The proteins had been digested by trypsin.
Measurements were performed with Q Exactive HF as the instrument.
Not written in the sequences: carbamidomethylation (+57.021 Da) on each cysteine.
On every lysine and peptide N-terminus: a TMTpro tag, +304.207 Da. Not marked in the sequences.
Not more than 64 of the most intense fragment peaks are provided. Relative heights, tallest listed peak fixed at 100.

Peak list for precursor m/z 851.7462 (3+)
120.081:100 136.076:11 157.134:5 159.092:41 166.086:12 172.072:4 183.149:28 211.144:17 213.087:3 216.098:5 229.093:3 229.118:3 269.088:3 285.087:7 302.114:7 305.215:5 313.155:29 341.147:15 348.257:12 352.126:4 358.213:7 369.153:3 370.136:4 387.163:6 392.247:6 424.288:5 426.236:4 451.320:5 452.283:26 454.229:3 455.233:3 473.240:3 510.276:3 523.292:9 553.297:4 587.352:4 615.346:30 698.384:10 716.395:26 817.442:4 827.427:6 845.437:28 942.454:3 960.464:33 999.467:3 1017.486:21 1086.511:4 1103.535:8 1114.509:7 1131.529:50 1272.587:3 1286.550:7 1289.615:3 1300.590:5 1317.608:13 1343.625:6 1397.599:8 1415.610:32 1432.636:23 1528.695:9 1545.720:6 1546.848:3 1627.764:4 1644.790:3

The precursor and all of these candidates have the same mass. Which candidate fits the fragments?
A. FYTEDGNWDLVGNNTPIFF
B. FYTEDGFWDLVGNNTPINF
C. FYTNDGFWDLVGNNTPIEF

Selected: A, FYTEDGNWDLVGNNTPIFF.

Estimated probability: 99%
Peak identities:
120.081,imm F
136.076,imm Y
159.092,imm W
166.086,y1+
172.072,internal GN
183.149,internal PI-CO
211.144,internal PI
216.098,internal NT
229.093,internal NN
229.118,internal DL
302.114,internal WD
305.215,whole tag
313.155,y2+
358.213,internal PIF
387.163,internal GNNT
424.288,a1+
426.236,y3+
452.283,b1+
523.292,y4+
587.352,a2+
615.346,b2+
698.384,b3-H2O+
716.395,b3+
817.442,a4+
827.427,b4-H2O+
845.437,b4+
942.454,b5-H2O+
960.464,b5+
999.467,b6-H2O+
1017.486,b6+
1103.535,a7+
1114.509,b7-NH3+
1131.529,b7+
1289.615,a8+
1300.590,b8-NH3+
1317.608,b8+
1415.610,b9-NH3+
1432.636,b9+
1528.695,b10-NH3+
1545.720,b10+
1627.764,b11-NH3+
1644.790,b11+